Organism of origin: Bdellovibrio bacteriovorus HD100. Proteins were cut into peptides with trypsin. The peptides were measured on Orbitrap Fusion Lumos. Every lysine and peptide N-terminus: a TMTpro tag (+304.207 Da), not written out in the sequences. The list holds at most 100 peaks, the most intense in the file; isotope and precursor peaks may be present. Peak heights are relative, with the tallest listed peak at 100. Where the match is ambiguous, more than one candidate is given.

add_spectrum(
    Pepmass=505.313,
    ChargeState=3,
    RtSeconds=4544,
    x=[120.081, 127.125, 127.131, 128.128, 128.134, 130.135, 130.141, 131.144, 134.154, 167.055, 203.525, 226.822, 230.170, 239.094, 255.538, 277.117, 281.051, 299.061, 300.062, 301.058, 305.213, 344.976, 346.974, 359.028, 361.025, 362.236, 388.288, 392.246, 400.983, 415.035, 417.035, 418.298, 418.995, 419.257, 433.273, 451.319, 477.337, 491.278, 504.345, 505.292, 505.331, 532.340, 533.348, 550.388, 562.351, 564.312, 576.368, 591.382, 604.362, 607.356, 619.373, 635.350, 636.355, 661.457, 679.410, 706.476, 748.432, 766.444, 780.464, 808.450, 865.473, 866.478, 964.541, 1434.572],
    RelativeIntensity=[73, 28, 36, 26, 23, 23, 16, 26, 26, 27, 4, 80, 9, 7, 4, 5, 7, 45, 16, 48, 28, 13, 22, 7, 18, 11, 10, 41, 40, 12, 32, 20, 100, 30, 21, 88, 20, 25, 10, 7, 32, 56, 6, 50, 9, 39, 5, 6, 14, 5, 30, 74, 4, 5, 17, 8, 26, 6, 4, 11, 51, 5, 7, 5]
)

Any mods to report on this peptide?
No reportable modification.

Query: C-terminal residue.
K, lysine.

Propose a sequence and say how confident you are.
{"NIFEGVVK": 0.99}

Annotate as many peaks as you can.
120.08 F immonium, 127.13 tag reporter, 127.13 tag reporter, 128.13 tag reporter, 128.13 tag reporter, 130.14 tag reporter, 130.14 tag reporter, 131.14 tag reporter, 134.15 tag reporter, 305.21 tag ion, 419.26 b1+, 451.32 y1+, 532.34 b2+, 533.35 b2+ 13C, 550.39 y2+, 679.41 b3+, 706.48 y4+, 808.45 b4+, 865.47 b5+, 866.48 b5+ 13C, 964.54 b6+

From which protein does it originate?
Putative kinase (Bd3162, Q6MIJ4), residues 113 to 120.

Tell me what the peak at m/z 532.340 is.
m/z 532.340 corresponds to b2+, i.e. the first 2 residues (NI), charge 1+.

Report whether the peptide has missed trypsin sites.
None present.

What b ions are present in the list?
b1, b2, b3, b4, b5 and b6.